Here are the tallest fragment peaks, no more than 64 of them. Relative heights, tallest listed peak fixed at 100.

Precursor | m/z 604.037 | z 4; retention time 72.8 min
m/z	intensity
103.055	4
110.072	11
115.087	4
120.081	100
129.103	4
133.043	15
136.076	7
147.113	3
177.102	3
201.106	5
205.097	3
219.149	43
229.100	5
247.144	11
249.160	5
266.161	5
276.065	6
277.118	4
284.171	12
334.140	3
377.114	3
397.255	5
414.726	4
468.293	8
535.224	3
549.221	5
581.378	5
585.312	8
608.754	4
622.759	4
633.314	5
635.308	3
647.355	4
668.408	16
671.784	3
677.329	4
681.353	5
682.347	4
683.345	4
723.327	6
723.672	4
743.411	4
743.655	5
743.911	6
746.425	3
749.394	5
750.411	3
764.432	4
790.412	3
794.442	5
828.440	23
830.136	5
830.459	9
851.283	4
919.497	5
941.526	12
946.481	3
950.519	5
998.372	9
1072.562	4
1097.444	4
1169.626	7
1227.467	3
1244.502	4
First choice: FVC[Carbamidomethyl]DTC[Carbamidomethyl]DKAFPMLC[Carbamidomethyl]SLALHK
Assignment confidence: almost certain
Mods: carbamidomethylation on C3, carbamidomethylation on C6 and carbamidomethylation on C14 | Monoisotopic mass: 2412.1099 Da | Matched intensity: 67% | Protein: Ras-responsive element-binding protein 1 (RREB1, Q92766) | Order taken from the database: F1-V2, C3-A9
Identified fragments: 110.072 = imm H; 120.081 = imm F; 129.103 = y1-H2O; 133.043 = imm C(cam); 147.113 = y1; 201.106 = int PM-CO; 219.149 = a2; 229.100 = int PM; 247.144 = b2; 266.161 = y2-H2O; 276.065 = int C[Carbamidomethyl]D; 284.171 = y2; 377.114 = int C[Carbamidomethyl]DT; 397.255 = y3; 414.726 = y7++; 468.293 = y4; 549.221 = b9++; 581.378 = y5; 585.312 = y10++; 622.759 = b10++; 668.408 = y6; 828.440 = y7; 941.526 = y8; 1072.562 = y9; 1097.444 = b9; 1169.626 = y10; 1227.467 = b10-NH3; 1244.502 = b10

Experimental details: Sample species: Homo sapiens. Experimental condition: extract: whole proteome; method: triplex SILAC (light/medium/heavy), basic reversed-phase fractionation, Q Exactive; silac mix: light DMSO, medium lenalidomide 1 uM, heavy lenalidomide 10 uM; fraction: 04. Enzymatic digestion was performed using trypsin. Peptides were fragmented with HCD.